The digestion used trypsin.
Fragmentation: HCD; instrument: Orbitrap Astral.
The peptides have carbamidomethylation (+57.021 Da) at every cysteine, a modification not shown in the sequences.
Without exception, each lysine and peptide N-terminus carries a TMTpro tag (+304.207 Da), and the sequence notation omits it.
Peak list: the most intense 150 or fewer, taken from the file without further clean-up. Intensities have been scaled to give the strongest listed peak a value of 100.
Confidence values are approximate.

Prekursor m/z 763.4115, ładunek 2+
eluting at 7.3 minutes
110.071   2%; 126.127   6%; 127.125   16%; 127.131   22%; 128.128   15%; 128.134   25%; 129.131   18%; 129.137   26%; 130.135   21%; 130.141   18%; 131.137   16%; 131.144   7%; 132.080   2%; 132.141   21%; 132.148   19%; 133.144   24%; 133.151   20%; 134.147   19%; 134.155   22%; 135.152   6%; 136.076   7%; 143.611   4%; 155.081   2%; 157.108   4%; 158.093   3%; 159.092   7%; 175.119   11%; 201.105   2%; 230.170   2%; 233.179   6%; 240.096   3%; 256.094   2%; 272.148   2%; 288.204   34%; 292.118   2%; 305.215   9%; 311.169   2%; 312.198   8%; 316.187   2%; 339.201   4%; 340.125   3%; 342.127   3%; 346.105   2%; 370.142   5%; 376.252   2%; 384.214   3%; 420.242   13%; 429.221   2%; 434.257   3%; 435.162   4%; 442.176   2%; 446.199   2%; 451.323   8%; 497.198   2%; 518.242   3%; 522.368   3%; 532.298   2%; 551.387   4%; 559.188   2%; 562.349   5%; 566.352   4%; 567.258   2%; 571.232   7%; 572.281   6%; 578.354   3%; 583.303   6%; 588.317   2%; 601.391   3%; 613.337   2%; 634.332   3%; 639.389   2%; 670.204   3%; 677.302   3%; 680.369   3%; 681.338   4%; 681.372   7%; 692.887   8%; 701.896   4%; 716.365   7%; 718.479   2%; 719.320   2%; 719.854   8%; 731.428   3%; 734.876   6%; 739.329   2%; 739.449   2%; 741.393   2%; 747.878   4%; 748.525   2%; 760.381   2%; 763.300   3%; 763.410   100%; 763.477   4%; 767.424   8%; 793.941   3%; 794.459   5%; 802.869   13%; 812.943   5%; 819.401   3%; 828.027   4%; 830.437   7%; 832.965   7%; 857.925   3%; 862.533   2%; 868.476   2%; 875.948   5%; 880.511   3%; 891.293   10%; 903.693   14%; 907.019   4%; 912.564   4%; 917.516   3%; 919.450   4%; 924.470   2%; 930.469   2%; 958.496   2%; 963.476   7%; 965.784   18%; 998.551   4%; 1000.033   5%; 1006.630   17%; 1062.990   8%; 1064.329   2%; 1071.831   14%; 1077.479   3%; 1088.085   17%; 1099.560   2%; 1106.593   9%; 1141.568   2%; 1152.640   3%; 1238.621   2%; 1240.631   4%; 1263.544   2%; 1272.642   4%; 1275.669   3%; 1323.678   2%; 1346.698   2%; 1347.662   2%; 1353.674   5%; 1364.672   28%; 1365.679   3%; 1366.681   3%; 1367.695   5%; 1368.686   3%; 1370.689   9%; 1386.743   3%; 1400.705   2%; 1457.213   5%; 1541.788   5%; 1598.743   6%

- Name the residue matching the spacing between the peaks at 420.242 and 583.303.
  The gap is 163.061, which matches tyrosine (Y), residue mass 163.063.

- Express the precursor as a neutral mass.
  1524.808 Da, i.e. (m/z − 1.00728) × 2.

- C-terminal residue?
  It is arginine (R).

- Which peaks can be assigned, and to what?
  175.119 = y1; 288.204 = y2; 830.437 = y7; 1106.593 = y9; 420.242 = b1; 583.303 = b2; 767.424 = b4; 880.511 = b5; 1238.621 = b8; 157.108 = y1-H2O; 158.093 = y1-NH3; 741.393 = y6-H2O; 763.410 = prec(2+); 136.076 = imm. Y; 305.215 = intact tag; 126.127 = reporter ion; 127.125 = reporter ion; 127.131 = reporter ion; 128.128 = reporter ion; 128.134 = reporter ion; 129.131 = reporter ion; 129.137 = reporter ion; 130.135 = reporter ion; 130.141 = reporter ion; 131.137 = reporter ion; 131.144 = reporter ion; 132.141 = reporter ion; 132.148 = reporter ion; 133.144 = reporter ion; 133.151 = reporter ion; 134.147 = reporter ion; 134.155 = reporter ion; 135.152 = reporter ion

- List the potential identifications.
  DYIALNEDLR
Confidence: very likely
Other candidates: DYLALNEDLR [long shot]

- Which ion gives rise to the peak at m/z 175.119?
  Identity of m/z 175.119: y1 - the last residue (R), charge 1+.

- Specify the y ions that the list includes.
  y1, y2, y7 and y9.

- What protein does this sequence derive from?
  HLA class I histocompatibility antigen, A alpha chain (HLA-A, P04439), residues 146 to 155; it is shared, with other genes numbering 4.

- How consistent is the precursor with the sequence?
  Computed m/z 763.4127, giving -1.6 ppm error.